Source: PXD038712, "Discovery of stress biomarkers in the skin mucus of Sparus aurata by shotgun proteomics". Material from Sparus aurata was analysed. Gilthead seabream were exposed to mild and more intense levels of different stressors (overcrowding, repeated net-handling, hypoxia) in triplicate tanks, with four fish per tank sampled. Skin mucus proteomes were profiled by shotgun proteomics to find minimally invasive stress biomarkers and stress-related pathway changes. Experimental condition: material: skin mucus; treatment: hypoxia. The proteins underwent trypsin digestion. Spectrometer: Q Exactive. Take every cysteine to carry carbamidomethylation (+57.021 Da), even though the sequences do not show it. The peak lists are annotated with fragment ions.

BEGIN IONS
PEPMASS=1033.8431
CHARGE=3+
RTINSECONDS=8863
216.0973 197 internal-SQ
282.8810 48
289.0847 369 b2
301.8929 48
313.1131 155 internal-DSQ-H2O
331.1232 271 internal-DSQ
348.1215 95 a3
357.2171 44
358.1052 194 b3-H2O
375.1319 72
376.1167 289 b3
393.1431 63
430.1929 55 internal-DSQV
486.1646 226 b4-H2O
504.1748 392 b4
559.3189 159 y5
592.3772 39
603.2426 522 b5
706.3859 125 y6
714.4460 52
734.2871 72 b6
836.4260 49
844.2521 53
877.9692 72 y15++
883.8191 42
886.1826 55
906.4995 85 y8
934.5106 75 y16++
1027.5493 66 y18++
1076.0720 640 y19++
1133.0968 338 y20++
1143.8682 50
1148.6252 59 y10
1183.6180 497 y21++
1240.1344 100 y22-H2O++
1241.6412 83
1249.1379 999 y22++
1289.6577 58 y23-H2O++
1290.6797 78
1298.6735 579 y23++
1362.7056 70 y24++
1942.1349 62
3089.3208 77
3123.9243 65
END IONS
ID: (ac)-MDSQVMTNPGEISSLYRELSLFPSLSR, very strong
Chemical formula: C134H215N35O45S2; Error: +0.7 ppm; Share of listed intensity explained: 87%; Bonds covered: 14 of 26; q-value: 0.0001